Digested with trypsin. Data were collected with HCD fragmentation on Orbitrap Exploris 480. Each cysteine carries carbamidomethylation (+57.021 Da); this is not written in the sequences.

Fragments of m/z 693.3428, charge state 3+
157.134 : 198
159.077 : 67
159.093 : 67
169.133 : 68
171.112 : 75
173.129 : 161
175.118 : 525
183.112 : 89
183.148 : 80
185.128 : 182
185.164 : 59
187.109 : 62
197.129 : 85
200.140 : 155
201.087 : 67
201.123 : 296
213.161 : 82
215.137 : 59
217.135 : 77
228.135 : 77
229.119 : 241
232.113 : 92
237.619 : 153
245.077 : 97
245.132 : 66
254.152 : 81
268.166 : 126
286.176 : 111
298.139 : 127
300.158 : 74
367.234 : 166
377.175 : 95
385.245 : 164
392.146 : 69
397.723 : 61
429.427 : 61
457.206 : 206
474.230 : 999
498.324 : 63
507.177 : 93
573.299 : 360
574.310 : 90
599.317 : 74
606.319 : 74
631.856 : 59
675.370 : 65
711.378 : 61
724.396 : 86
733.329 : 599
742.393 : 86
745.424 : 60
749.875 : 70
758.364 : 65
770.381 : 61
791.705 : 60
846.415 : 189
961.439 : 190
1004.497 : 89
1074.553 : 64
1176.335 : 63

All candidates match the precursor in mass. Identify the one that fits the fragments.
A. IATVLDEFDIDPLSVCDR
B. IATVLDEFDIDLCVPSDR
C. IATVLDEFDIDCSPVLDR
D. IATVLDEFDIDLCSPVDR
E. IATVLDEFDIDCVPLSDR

Select B (IATVLDEFDIDLCVPSDR).

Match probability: 99%
Peak labels:
y1	175.118
y3	377.175
y4	474.230
y4(2+)	237.619
y5	573.299
y6	733.329
y7	846.415
y8	961.439
b2	185.128
b3	286.176
b4	385.245
b5	498.324
b7	742.393
b9	1004.497
y4-NH3	457.206
b3-H2O	268.166
b4-H2O	367.234
a2	157.134
int. VP-CO	169.133
int. TV-CO	173.129
int. TV-H2O	183.112
int. VL-CO	185.164
int. VP	197.129
int. TV	201.123
int. VL	213.161
int. LD	229.119
int. DE	245.077
int. DEF	392.146